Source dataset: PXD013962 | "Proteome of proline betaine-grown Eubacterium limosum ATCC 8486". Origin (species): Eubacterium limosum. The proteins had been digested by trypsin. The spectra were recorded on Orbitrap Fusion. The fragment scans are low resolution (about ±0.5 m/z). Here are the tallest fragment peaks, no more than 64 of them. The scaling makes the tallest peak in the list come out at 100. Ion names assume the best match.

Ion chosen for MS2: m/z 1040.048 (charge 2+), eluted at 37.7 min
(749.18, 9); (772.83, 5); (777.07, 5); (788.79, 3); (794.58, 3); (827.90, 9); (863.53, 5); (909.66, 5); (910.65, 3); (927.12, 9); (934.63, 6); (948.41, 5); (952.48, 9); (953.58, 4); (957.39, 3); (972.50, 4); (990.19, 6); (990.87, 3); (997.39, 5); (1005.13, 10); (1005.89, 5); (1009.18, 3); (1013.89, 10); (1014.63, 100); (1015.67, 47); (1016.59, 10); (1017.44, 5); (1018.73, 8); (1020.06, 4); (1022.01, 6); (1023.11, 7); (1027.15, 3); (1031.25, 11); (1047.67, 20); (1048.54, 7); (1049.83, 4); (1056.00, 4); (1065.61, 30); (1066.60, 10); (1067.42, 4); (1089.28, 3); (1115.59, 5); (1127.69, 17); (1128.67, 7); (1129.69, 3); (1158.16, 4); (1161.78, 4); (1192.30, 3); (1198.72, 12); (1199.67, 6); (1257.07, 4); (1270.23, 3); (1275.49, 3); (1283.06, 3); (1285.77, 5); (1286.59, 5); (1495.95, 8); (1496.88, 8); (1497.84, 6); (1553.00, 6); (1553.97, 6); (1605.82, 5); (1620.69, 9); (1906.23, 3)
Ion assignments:
1014.63 → y_8
1127.69 → y_9 +I
1198.72 → y_10 +A
1285.77 → y_11 +S
1495.95 → y_13 +PL
1553.00 → y_14 +G
777.07 → y_14²⁺
827.90 → y_15²⁺ +T
794.58 → b_7
952.48 → b_9 +SA
1065.61 → b_10 +I
1605.82 → b_15
863.53 → b_8-H2O
934.63 → b_9-H2O
1047.67 → b_10-H2O
1031.25 → prec-H2O²⁺
953.58 → b_9 M+1
1015.67 → y_8 M+1
1048.54 → b_10-H2O M+1
1066.60 → b_10 M+1
1128.67 → y_9 M+1
1199.67 → y_10 M+1
1286.59 → y_11 M+1
1496.88 → y_13 M+1
1553.97 → y_14 M+1
Hits: {"VYYTGPLSAIPESNLWLR": 0.99}
Modified residues: none
Chemical formula: C98H147N23O27
Calculated monoisotopic mass: 2078.0837 Da
Cleavages seen: 8 of 17
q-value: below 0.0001